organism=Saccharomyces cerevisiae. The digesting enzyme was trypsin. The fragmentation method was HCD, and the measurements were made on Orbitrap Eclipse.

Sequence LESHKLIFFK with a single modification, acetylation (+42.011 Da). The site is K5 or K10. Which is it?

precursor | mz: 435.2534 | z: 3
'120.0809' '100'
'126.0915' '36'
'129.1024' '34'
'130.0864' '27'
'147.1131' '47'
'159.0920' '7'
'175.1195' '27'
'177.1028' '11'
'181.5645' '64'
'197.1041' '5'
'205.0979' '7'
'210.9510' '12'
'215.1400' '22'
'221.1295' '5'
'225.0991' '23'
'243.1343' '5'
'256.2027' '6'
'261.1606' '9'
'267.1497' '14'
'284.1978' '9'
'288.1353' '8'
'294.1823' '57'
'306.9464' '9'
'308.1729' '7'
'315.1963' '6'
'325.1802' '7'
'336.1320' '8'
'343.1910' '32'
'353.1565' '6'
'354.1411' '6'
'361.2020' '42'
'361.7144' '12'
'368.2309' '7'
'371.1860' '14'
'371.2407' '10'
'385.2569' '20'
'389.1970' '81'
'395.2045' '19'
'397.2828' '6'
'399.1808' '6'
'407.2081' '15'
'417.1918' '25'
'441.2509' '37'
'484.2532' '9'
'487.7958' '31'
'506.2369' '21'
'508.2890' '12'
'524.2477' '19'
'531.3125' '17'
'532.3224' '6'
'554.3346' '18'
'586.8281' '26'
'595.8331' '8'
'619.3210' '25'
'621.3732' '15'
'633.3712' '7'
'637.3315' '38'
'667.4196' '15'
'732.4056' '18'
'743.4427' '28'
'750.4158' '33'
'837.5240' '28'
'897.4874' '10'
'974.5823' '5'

A modification at K5 accounts for y1 at 147.1131, y2 at 294.1823 and b5 at 637.3315, whereas one at K10 does not. Modified at K5: LESHK[Acetyl]LIFFK.

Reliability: 99%
Peak identities:
147.1131 → y1
294.1823 → y2
441.2509 → y3
221.1295 → y3^2+
554.3346 → y4
667.4196 → y5
837.5240 → y6
974.5823 → y7
487.7958 → y7^2+
531.3125 → y8^2+
595.8331 → y9^2+
243.1343 → b2
637.3315 → b5
750.4158 → b6
129.1024 → y1-H2O
130.0864 → y1-NH3
586.8281 → y9-H2O^2+
619.3210 → b5-H2O
732.4056 → b6-H2O
215.1400 → a2
197.1041 → SH-CO internal
225.0991 → SH internal
256.2027 → K[Acetyl]L-CO internal
261.1606 → IF internal
284.1978 → K[Acetyl]L internal
308.1729 → HK[Acetyl] internal
336.1320 → ESH-H2O internal
354.1411 → ESH internal
395.2045 → SHK[Acetyl] internal
397.2828 → K[Acetyl]LI internal
508.2890 → SHK[Acetyl]L internal
524.2477 → ESHK[Acetyl] internal
120.0809 → imm F
126.0915 → imm K(ac)-NH3